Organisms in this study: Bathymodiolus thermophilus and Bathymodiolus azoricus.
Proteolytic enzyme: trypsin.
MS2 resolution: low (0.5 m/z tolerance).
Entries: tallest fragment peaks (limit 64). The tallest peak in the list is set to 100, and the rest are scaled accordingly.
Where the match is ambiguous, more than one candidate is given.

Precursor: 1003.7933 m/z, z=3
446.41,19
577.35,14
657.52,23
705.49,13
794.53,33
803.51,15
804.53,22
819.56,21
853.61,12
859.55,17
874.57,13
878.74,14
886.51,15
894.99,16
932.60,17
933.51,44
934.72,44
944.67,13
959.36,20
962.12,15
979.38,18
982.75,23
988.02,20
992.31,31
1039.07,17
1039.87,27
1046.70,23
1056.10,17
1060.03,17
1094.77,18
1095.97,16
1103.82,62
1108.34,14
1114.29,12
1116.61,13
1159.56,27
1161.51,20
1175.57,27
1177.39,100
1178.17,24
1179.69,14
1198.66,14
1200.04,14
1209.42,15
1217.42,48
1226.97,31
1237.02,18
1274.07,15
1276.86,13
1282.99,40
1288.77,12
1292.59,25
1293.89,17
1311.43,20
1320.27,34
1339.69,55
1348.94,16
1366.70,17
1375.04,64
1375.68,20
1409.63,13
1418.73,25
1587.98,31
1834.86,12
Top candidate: NQEWVFSSDQAGDQIEEINNQMLASR (confidence 99%)
Theoretical neutral mass: 3008.3570 Da
Error: +0.3 ppm
Explained intensity: 49%
Bond coverage: 16 of 25
Precursor neutral mass: 3008.358 Da
Peak labels:
446.41,19 <y4>
577.35,14 <y5>
657.52,23 <b5>
705.49,13 <y6>
794.53,33 <?>
803.51,15 <?>
804.53,22 <b6>
819.56,21 <y7>
853.61,12 <b15++>
859.55,17 <y15++>
874.57,13 <b7-NH3>
878.74,14 <?>
886.51,15 <?>
894.99,16 <y16++>
932.60,17 <?>
933.51,44 <y8>
934.72,44 <?>
944.67,13 <?>
959.36,20 <y17++>
962.12,15 <?>
979.38,18 <?>
982.75,23 <b17++>
988.02,20 <?>
992.31,31 <?>
1039.07,17 <b18++>
1039.87,27 <?>
1046.70,23 <y9>
1056.10,17 <?>
1060.03,17 <y19++>
1094.77,18 <y20-H2O++>
1095.97,16 <?>
1103.82,62 <y20++>
1108.34,14 <?>
1114.29,12 <?>
1116.61,13 <?>
1159.56,27 <?>
1161.51,20 <?>
1175.57,27 <y10>
1177.39,100 <y21++>
1178.17,24 <?>
1179.69,14 <?>
1198.66,14 <?>
1200.04,14 <?>
1209.42,15 <?>
1217.42,48 <b21++>
1226.97,31 <y22++>
1237.02,18 <?>
1274.07,15 <?>
1276.86,13 <?>
1282.99,40 <b22++>
1288.77,12 <?>
1292.59,25 <b11>
1293.89,17 <?>
1311.43,20 <?>
1320.27,34 <?>
1339.69,55 <?>
1348.94,16 <?>
1366.70,17 <?>
1375.04,64 <b24++>
1375.68,20 <?>
1409.63,13 <?>
1418.73,25 <?>
1587.98,31 <?>
1834.86,12 <b16>